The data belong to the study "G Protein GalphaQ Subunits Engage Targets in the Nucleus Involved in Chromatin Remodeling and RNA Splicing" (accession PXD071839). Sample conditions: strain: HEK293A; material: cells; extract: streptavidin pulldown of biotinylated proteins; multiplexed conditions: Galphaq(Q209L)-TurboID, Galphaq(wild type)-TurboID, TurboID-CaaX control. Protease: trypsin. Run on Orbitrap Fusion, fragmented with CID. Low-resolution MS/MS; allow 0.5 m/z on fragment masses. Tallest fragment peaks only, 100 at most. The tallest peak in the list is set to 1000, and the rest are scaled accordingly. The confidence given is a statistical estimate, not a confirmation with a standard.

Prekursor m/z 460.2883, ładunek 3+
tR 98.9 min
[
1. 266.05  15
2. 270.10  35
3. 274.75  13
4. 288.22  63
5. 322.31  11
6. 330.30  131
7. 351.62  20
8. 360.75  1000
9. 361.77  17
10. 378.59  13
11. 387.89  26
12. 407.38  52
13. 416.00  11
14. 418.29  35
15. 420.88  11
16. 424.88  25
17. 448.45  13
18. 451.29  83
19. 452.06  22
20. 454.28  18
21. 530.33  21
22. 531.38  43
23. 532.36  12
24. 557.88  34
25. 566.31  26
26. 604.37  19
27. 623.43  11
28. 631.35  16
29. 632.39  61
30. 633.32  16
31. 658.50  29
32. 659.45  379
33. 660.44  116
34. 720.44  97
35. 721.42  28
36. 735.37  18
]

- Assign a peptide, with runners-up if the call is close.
  [TMTpro]-LLQPGDK[TMTpro] - confident, 99%

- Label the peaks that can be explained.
  330.30: b3++ | 360.75: y4++ | 407.38: b5++ | 418.29: b1+ | 424.88: y5++ | 451.29: y1+ | 531.38: b2+ | 532.36: b2+ iso1 | 566.31: y2+ | 659.45: b3+ | 660.44: b3+ iso1 | 720.44: y4+ | 721.42: y4+ iso1

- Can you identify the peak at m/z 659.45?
  The signal at m/z 659.45 is annotated b3+: the first 3 residues (LLQ), charge 1+.

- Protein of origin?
  Erbin (ERBIN, Q96RT1), residues 1368 to 1374 (other genes whose proteins hold it: 1).